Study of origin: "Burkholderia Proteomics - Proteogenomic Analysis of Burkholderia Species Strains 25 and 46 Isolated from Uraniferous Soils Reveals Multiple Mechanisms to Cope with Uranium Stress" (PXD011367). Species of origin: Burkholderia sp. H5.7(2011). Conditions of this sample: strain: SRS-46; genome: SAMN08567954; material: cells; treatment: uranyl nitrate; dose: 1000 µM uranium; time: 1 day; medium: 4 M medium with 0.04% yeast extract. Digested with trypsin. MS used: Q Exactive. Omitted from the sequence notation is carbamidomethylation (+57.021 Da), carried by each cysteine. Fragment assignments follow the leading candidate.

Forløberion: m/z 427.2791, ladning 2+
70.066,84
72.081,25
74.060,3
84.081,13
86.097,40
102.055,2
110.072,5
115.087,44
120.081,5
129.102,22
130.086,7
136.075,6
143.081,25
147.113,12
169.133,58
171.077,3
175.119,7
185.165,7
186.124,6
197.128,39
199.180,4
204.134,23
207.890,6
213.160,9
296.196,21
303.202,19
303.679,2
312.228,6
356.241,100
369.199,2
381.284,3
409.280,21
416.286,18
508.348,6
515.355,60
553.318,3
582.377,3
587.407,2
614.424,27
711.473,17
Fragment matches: 70.066 is immonium P; 72.081 is immonium V; 84.081 is immonium K-NH3; 86.097 is immonium L/I; 115.087 is a2; 129.102 is y1-H2O; 130.086 is y1-NH3; 143.081 is b2; 147.113 is y1; 169.133 is internal PV-CO; 185.165 is internal VL-CO; 186.124 is y2-H2O; 197.128 is internal PV; 204.134 is y2; 213.160 is internal VL; 296.196 is internal PVV; 303.202 is y3; 312.228 is internal VVL; 356.241 is y7²⁺; 409.280 is internal PVVL; 416.286 is y4; 508.348 is internal PVVLV; 515.355 is y5; 614.424 is y6; 711.473 is y7
Interpretation: AAPVVLVGK (confidence 99%)
Modifications: none
Theoretical neutral mass: 852.5433 Da
Matched intensity: 93%
Protein: Probable cytosol aminopeptidase (pepA, A0ABN5CRH2)
Measured neutral mass: 852.544 Da
Residues the ladder does not order: none